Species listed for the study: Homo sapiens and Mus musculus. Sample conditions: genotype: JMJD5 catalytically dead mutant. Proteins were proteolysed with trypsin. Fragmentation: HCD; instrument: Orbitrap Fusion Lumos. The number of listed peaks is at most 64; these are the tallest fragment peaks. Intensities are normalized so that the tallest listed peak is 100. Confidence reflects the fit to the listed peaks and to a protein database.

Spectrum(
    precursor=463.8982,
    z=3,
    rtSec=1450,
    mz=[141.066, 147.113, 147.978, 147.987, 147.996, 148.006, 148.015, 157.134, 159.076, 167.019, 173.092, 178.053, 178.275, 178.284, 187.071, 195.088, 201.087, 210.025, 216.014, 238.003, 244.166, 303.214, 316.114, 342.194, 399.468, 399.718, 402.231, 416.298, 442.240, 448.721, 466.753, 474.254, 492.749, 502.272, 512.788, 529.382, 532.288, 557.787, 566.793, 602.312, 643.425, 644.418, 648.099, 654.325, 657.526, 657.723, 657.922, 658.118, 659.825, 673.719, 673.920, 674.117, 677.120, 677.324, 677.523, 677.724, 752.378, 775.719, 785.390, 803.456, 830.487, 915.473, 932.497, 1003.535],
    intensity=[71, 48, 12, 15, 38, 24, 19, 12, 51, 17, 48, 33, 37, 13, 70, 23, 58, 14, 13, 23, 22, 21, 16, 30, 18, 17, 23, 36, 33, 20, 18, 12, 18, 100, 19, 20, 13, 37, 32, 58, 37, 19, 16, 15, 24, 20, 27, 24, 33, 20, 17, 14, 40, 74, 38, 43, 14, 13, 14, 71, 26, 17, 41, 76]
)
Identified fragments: 147.113 y1, 159.076 a2, 173.092 internal AE-CO, 187.071 b2, 201.087 internal AE, 303.214 y2, 316.114 internal DAE, 402.231 y6^2, 416.298 y3, 466.753 y7^2, 502.272 y8^2, 529.382 y4, 557.787 y9-H2O^2, 566.793 y9^2, 602.312 y10^2, 643.425 y5, 659.825 y11^2, 803.456 y6, 915.473 y7-NH3, 932.497 y7, 1003.535 y8
Best match: ADAEAEC[Carbamidomethyl]NILRK [0.99]
PTMs: carbamidomethylation on C7 | Molecular formula: C56H96N18O21S | Calculated monoisotopic mass: 1388.6718 Da | Mass error: +0.7 ppm | Cleavages seen: 11 of 11 | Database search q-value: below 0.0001 | Neutral mass: 1388.673 Da | Residues the ladder does not order: none